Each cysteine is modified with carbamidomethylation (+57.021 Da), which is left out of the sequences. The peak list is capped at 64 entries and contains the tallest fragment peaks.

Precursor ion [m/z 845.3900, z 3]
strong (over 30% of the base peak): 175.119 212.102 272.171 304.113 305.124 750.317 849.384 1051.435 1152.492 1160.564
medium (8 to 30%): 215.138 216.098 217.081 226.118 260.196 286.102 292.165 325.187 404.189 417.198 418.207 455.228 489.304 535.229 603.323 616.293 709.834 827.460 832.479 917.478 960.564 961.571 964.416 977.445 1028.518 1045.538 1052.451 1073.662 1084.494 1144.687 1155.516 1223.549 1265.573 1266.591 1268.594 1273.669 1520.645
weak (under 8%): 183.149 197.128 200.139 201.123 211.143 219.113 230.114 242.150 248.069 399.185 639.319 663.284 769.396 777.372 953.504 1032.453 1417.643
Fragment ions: y1+ +R = 175.12, y3+ +ND = 404.19, y4+ +M = 535.23, y5+ +Q = 663.28, y6+ +S = 750.32, y7+ +V = 849.38, y8+ +D = 964.42, y9+ +S = 1051.44, y10+ +T = 1152.49, y11+ +L = 1265.57, b2+ +YK = 292.17, b3+ +Y = 455.23, b9+ = 1155.52, b10+ +L = 1268.59, b3-H2O++ = 219.11, internal TSD-H2O = 286.10, internal TSD = 304.11, internal PNI = 325.19, internal LTSD = 417.20
Candidate: YKYPNISCELLTSDVSQMNDR with an M+1 precursor (prob. 0.85); or something unlisted (prob. 0.15)
Molecular formula: C107H169N29O38S2; Theoretical neutral mass: 2532.1625 Da; Cleavages seen: 13 of 20; Protein match: Serine/threonine-protein phosphatase 6 regulatory subunit 3 (PPP6R3, Q5H9R7); Protein's organism: Homo sapiens; Residues the ladder does not order: Y1-K2, P4-E9, N19-D20

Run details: Source organism: Homo sapiens. The sample: material: cultured cells; fraction: HILIC fraction 14. Peptides were produced with trypsin as the protease. The fragments were produced by HCD.